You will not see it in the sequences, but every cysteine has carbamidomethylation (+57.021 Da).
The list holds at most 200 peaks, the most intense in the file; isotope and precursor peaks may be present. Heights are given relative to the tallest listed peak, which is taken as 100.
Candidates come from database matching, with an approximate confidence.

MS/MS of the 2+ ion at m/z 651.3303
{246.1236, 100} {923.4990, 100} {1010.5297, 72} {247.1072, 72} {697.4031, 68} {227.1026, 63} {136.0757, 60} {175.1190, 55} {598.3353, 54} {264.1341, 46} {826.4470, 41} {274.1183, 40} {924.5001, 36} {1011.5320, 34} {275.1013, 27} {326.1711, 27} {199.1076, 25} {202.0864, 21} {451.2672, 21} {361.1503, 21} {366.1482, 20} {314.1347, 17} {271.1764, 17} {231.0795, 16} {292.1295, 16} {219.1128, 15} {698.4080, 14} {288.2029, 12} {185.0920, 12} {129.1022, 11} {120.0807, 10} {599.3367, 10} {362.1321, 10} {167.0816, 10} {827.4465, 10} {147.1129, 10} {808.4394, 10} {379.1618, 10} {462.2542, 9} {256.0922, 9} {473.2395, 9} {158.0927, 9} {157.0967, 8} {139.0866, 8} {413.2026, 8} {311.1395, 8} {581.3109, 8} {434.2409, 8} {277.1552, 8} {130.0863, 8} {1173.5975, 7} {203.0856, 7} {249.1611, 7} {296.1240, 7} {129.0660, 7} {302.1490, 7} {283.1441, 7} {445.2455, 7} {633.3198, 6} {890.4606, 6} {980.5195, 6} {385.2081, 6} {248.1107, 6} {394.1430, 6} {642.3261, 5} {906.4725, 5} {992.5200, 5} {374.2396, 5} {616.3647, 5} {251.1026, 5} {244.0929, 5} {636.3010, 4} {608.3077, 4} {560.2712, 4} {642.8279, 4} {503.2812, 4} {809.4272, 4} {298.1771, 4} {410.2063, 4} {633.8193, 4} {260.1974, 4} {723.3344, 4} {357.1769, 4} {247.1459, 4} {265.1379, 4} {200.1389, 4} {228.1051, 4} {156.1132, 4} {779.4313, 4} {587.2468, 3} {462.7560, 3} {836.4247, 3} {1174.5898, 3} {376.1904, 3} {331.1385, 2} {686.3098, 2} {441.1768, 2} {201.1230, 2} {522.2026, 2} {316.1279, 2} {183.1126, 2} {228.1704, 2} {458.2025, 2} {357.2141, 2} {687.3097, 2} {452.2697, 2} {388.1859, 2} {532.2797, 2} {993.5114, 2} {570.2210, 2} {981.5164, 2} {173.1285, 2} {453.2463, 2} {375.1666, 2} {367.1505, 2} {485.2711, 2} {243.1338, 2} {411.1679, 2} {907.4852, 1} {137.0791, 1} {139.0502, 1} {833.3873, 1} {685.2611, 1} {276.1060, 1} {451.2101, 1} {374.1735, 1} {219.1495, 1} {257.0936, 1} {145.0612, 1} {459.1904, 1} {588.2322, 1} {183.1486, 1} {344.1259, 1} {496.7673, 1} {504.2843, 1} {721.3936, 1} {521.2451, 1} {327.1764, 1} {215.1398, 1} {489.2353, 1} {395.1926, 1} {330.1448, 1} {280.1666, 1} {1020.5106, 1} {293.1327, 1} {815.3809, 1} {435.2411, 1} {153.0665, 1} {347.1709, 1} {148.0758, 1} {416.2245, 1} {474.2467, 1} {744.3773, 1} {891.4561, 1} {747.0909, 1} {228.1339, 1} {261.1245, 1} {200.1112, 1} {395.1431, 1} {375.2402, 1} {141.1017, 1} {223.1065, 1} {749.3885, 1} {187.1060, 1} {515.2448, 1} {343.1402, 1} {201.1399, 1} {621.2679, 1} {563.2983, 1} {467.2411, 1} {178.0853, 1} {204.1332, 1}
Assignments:
m/z 175.1190: y1+ +R
m/z 288.2029: y2+ +L
m/z 451.2672: y3+ +Y
m/z 598.3353: y4+ +F
m/z 697.4031: y5+ +V
m/z 826.4470: y6+ +E
m/z 923.4990: y7+ +P
m/z 462.2542: y7++
m/z 1010.5297: y8+ +S
m/z 1173.5975: y9+ +Y
m/z 292.1295: b2+ +QY
m/z 379.1618: b3+ +S
m/z 158.0927: y1-NH3+
m/z 271.1764: y2-NH3+
m/z 434.2409: y3-NH3+
m/z 581.3109: y4-NH3+
m/z 808.4394: y6-H2O+
m/z 809.4272: y6-NH3+
m/z 906.4725: y7-NH3+
m/z 453.2463: y7-H2O++
m/z 992.5200: y8-H2O+
m/z 993.5114: y8-NH3+
m/z 496.7673: y8-H2O++
m/z 274.1183: b2-H2O+
m/z 275.1013: b2-NH3+
m/z 361.1503: b3-H2O+
m/z 362.1321: b3-NH3+
m/z 458.2025: b4-H2O+
m/z 459.1904: b4-NH3+
m/z 587.2468: b5-H2O+
m/z 588.2322: b5-NH3+
m/z 686.3098: b6-H2O+
m/z 833.3873: b7-H2O+
m/z 264.1341: a2+
m/z 642.3261: precursor-H2O++
m/z 157.0967: int SP-CO
m/z 167.0816: int SP-H2O
m/z 185.0920: int SP
m/z 199.1076: int PE-CO
m/z 219.1495: int VF-CO
m/z 223.1065: int YS-CO
m/z 227.1026: int PE
m/z 247.1459: int VF
m/z 249.1611: int YL-CO
m/z 251.1026: int YS
m/z 277.1552: int YL
m/z 283.1441: int FY-CO
m/z 296.1240: int SPE-H2O
m/z 311.1395: int FY
m/z 314.1347: int SPE
m/z 326.1711: int PEV
m/z 410.2063: int VFY
m/z 413.2026: int SPEV
m/z 473.2395: int PEVF
m/z 636.3010: int PEVFY
m/z 749.3885: int PEVFYL
m/z 120.0807: imm(F)
m/z 136.0757: imm(Y)
m/z 137.0791: imm(Y) isotope
m/z 200.1112: int PE-CO isotope
m/z 228.1051: int PE isotope
m/z 265.1379: a2+ isotope
m/z 276.1060: b2-NH3+ isotope
m/z 293.1327: b2+ isotope
m/z 327.1764: int PEV isotope
m/z 435.2411: y3-NH3+ isotope
m/z 452.2697: y3+ isotope
m/z 462.7560: y7++ isotope
m/z 474.2467: int PEVF isotope
m/z 599.3367: y4+ isotope
m/z 642.8279: precursor-H2O++ isotope
m/z 687.3097: b6-H2O+ isotope
m/z 698.4080: y5+ isotope
m/z 827.4465: y6+ isotope
m/z 924.5001: y7+ isotope
m/z 1011.5320: y8+ isotope
Sequences that fit:
- QYSPEVFYLR, 99%
Modified residues: none
Calculated monoisotopic mass: 1300.6452 Da
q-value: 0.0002
Protein match: Oxidoreductase, NAD-binding (TDE_0408, Q73QN5)
Position in protein: 9-18
Observed mass: 1300.646 Da

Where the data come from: The biological source of the sample is Treponema denticola ATCC 35405. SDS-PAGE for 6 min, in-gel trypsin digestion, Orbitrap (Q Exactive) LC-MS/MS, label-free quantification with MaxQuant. Sample details: strain: ATCC 35405. Proteins were digested with trypsin. The instrument used was Q Exactive.